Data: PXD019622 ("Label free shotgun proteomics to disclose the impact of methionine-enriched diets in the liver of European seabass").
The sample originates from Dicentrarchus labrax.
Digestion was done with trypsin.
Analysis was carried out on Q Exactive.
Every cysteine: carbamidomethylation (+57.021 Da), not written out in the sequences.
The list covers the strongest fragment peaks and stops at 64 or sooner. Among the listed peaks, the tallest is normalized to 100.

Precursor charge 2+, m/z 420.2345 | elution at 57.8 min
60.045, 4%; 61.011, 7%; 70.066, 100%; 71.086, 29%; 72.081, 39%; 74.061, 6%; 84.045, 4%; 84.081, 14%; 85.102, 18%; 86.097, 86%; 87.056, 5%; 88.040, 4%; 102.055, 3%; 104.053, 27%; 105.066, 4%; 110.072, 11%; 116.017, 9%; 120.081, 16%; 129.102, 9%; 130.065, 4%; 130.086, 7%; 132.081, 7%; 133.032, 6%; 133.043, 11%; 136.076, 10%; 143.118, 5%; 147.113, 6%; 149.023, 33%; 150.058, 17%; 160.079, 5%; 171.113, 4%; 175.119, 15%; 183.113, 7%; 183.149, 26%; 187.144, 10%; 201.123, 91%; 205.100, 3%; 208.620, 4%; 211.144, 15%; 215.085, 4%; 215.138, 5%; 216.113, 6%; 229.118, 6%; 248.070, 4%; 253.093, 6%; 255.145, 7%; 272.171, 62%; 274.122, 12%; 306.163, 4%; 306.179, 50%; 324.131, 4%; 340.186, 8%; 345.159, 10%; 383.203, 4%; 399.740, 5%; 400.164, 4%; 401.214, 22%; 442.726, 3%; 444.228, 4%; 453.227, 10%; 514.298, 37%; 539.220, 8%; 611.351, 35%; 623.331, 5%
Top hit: DLPLEPR 0.99
PTMs: none; Elemental formula: C37H62N10O12; Share of listed intensity explained: 57%; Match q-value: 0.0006; From protein: Antithrombin-III (serpinc1, A0A8P4GC31); Organism: Dicentrarchus labrax; Neutral mass: 838.454 Da; Order not fixed by the main ion series: D1-L2
Peak annotations: 175.12 is y1 | 272.17 is y2 | 401.21 is y3 | 514.30 is y4 | 611.35 is y5 | 306.18 is y5++ | 229.12 is b2 | 255.15 is y2-NH3 | 383.20 is y3-H2O | 88.04 is a1 | 201.12 is a2 | 183.15 is int. LP-CO | 211.14 is int. LP | 340.19 is int. PLE | 70.07 is imm. P | 84.05 is imm. E-H2O | 86.10 is imm. L/I | 102.06 is imm. E